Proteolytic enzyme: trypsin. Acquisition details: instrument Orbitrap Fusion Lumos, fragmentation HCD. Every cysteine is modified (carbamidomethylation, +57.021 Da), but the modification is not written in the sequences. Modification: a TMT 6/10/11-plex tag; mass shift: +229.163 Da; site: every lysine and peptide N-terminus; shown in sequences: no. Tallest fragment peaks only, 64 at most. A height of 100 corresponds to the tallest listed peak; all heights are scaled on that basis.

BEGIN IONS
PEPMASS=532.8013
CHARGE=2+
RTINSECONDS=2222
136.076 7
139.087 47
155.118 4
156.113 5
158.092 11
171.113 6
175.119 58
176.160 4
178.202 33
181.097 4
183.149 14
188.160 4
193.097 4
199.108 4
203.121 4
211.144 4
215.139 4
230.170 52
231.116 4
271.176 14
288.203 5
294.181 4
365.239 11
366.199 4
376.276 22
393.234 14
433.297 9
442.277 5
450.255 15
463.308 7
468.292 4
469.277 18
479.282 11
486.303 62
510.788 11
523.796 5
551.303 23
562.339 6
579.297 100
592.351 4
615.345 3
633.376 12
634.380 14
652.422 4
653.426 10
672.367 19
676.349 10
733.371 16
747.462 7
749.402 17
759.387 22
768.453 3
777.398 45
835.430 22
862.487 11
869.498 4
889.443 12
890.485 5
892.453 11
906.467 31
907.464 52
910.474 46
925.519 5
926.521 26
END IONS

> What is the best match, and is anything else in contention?
1. YGEPTLR (very strong, 99%)

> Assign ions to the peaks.
ion	m/z
immonium Y	136.076
y1-NH3	158.092
PT-CO internal	171.113
y1	175.119
PT-H2O internal	181.097
PT internal	199.108
TL internal	215.139
whole tag	230.170
y2-NH3	271.176
y2	288.203
a1	365.239
b1	393.234
b2	450.255
y4-H2O	468.292
y4-NH3	469.277
y4	486.303
prec-H2O++	523.796
a3	551.303
b3	579.297
y5	615.345
y6	672.367
b4	676.349
a5	749.402
b5-H2O	759.387
b5	777.398
a6	862.487
b6	890.485

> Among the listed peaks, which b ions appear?
b1, b2, b3, b4, b5 and b6.

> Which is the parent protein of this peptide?
26S proteasome non-ATPase regulatory subunit 2 (Psmd2, Q8VDM4), residues 681 to 687.

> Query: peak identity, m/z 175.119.
The signal at m/z 175.119 corresponds to y1, namely the last residue (R), charge 1+.

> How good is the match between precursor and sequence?
The mass error is +1.5 ppm, as the calculated m/z is 532.8005.